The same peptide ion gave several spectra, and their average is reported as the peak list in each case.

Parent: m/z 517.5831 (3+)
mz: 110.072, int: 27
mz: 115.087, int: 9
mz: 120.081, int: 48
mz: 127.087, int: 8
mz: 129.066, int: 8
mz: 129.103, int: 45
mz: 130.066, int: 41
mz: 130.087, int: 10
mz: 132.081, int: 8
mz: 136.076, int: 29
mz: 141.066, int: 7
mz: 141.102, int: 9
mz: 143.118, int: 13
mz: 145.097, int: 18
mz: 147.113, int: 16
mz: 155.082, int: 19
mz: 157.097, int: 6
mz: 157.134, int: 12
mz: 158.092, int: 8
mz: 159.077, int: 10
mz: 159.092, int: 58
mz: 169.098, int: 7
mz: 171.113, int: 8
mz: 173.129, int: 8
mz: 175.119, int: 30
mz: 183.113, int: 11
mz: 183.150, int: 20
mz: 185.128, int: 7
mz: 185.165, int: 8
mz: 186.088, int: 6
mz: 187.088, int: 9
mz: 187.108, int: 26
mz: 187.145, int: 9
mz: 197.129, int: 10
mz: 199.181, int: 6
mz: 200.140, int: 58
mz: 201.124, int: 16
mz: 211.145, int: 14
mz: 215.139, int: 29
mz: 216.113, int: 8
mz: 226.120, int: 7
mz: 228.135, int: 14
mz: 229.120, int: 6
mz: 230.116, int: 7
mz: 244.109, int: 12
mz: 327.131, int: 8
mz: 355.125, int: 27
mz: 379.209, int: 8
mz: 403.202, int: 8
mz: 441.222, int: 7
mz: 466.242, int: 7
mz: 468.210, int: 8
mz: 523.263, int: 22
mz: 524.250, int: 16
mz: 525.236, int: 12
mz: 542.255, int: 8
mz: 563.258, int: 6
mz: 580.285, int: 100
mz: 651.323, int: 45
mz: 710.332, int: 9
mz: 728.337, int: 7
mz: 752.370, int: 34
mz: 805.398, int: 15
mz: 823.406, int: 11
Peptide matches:
#1 QGN(+0.98)ALGWATAGGSGFR - 0.99
PTMs: deamidation on N3; Chemical formula: C67H99N21O22; Monoisotopic mass: 1549.7274 Da; Share of listed intensity explained: 52%; Source protein: Small ribosomal subunit protein uS11 (rpsK, P0A7R9); Location: 38-53; Order not shown by the fragments: Q1-G2, N3-G6, G14-F15
Peak identities:
mz: 110.072, int: 27 (?)
mz: 115.087, int: 9 (?)
mz: 120.081, int: 48 (imm. F)
mz: 127.087, int: 8 (?)
mz: 129.066, int: 8 (int(AG))
mz: 129.103, int: 45 (?)
mz: 130.066, int: 41 (?)
mz: 130.087, int: 10 (?)
mz: 132.081, int: 8 (?)
mz: 136.076, int: 29 (?)
mz: 141.066, int: 7 (?)
mz: 141.102, int: 9 (?)
mz: 143.118, int: 13 (int(LG-28))
mz: 145.097, int: 18 (?)
mz: 147.113, int: 16 (?)
mz: 155.082, int: 19 (?)
mz: 157.097, int: 6 (?)
mz: 157.134, int: 12 (int(AL-28))
mz: 158.092, int: 8 (a2)
mz: 159.077, int: 10 (?)
mz: 159.092, int: 58 (imm. W)
mz: 169.098, int: 7 (?)
mz: 171.113, int: 8 (int(LG))
mz: 173.129, int: 8 (?)
mz: 175.119, int: 30 (y1)
mz: 183.113, int: 11 (?)
mz: 183.150, int: 20 (?)
mz: 185.128, int: 7 (int(AL))
mz: 185.165, int: 8 (?)
mz: 186.088, int: 6 (b2)
mz: 187.088, int: 9 (?)
mz: 187.108, int: 26 (?)
mz: 187.145, int: 9 (?)
mz: 197.129, int: 10 (?)
mz: 199.181, int: 6 (?)
mz: 200.140, int: 58 (?)
mz: 201.124, int: 16 (?)
mz: 211.145, int: 14 (?)
mz: 215.139, int: 29 (?)
mz: 216.113, int: 8 (int(GW-28))
mz: 226.120, int: 7 (?)
mz: 228.135, int: 14 (?)
mz: 229.120, int: 6 (?)
mz: 230.116, int: 7 (int(TAG))
mz: 244.109, int: 12 (int(GW))
mz: 327.131, int: 8 (?)
mz: 355.125, int: 27 (b4-17)
mz: 379.209, int: 8 (y3)
mz: 403.202, int: 8 (y9-18^2)
mz: 441.222, int: 7 (?)
mz: 466.242, int: 7 (y4)
mz: 468.210, int: 8 (b5-17)
mz: 523.263, int: 22 (y5)
mz: 524.250, int: 16 (b6-18)
mz: 525.236, int: 12 (b6-17)
mz: 542.255, int: 8 (b6)
mz: 563.258, int: 6 (y6-17)
mz: 580.285, int: 100 (y6)
mz: 651.323, int: 45 (y7)
mz: 710.332, int: 9 (b7-18)
mz: 728.337, int: 7 (b7)
mz: 752.370, int: 34 (y8)
mz: 805.398, int: 15 (y9-18)
mz: 823.406, int: 11 (y9)

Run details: The origin of the sample is Escherichia coli. The method of fragmentation was HCD.